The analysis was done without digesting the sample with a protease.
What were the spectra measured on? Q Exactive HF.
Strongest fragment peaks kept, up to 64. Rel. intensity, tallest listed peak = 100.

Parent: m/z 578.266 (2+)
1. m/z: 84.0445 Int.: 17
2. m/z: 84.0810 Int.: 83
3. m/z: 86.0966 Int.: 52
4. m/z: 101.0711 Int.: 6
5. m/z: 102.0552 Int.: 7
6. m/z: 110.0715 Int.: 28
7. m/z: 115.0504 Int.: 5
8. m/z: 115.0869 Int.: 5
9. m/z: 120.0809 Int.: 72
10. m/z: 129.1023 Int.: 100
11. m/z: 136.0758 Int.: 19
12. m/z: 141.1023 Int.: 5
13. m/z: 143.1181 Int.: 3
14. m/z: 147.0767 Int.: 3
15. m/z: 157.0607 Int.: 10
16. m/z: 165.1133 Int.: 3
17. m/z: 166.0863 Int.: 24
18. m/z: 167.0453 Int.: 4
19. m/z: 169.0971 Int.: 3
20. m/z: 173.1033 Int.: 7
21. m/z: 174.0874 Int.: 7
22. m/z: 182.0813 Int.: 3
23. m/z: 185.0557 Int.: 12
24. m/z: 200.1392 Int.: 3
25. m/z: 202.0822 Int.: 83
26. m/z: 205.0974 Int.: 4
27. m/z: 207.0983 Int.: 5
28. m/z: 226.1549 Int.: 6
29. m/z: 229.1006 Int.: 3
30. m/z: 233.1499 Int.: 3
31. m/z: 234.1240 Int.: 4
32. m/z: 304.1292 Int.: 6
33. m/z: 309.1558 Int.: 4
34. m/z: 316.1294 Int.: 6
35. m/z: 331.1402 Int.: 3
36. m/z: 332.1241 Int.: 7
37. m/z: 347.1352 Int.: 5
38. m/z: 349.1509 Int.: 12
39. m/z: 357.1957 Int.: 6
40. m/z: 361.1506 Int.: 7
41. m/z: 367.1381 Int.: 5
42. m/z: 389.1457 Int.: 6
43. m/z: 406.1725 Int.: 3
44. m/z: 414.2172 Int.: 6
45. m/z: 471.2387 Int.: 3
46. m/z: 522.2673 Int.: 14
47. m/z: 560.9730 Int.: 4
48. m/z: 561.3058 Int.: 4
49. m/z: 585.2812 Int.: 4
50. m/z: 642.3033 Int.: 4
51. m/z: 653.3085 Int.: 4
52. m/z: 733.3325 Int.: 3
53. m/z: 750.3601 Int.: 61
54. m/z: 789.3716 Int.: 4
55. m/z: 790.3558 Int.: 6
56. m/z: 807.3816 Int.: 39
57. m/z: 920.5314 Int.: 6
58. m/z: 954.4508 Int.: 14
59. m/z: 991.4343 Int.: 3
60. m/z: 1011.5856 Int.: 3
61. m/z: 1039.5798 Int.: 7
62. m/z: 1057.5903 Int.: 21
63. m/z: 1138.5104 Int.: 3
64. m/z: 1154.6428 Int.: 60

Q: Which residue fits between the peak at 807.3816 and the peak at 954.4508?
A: Gap: 147.0692 | Match: phenylalanine (F) | Residue mass: 147.0684

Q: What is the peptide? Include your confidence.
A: SNFGPMKGGNF
Assignment confidence: firm

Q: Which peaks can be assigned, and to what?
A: 84.0810 is imm(K-17), 202.0822 is b2, 120.0809 is imm(F), 750.3601 is y7, 807.3816 is y8, 166.0863 is y1, 954.4508 is y9, 522.2673 is y5, 185.0557 is b2-17, 349.1509 is b3, 174.0874 is a2, 332.1241 is b3-17, 389.1457 is b4-17, 790.3558 is y8-17, 357.1957 is int(PMK), 414.2172 is int(GPMK), 653.3085 is y6, 585.2812 is int(PMKGGN), 733.3325 is y7-17, 331.1402 is b3-18, 406.1725 is b4, 471.2387 is int(PMKGG)

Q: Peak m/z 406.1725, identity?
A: The ion b4 gives the peak at m/z 406.1725; it corresponds to the first 4 residues (SNFG), charge 1+.

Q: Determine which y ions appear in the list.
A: y1, y5, y6, y7, y8 and y9.

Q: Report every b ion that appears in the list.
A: b2, b3 and b4.

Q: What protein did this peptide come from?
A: Heterogeneous nuclear ribonucleoprotein A1 (HNRNPA1, P09651, Homo sapiens), residues 323 to 333; number of other genes with the same peptide: 2.